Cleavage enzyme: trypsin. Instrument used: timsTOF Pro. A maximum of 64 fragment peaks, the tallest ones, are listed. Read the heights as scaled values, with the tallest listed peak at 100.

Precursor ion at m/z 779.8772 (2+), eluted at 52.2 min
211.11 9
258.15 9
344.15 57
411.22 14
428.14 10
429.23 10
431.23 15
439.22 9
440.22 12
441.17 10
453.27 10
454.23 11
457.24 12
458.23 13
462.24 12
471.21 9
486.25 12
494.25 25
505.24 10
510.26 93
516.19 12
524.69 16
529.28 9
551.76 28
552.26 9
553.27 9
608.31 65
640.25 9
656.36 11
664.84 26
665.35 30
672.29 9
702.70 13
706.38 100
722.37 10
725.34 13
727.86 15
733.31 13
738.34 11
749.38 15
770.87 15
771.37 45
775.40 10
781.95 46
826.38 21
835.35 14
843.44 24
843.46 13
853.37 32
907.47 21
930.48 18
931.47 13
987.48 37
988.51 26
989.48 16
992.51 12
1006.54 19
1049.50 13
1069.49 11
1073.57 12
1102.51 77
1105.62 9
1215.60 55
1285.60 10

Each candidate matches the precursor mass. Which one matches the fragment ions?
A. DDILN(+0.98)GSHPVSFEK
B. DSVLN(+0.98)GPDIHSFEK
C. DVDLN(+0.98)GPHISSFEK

Candidate A: DDILN(+0.98)GSHPVSFEK. Matched b and y ions: 16 for A, 3 for B and 3 for C.

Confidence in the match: almost certain
Identified fragments: y6 706.38 | y4 510.26 | y10 1102.51 | y11++ 608.31 | b3 344.15 | y11 1215.60 | precursor-NH3++ 771.37 | y9 987.48 | b8 853.37 | y12++ 13C 665.35 | y10++ 551.76 | y12++ 664.84 | y9++ 494.25 | y7 843.44 | y8 930.48 | precursor-H2O++ 770.87 | internal PVSF 431.23 | b8-H2O 835.35 | b10 1049.50 | b4 457.24 | y13++ 722.37 | a4 429.23 | b4-H2O 439.22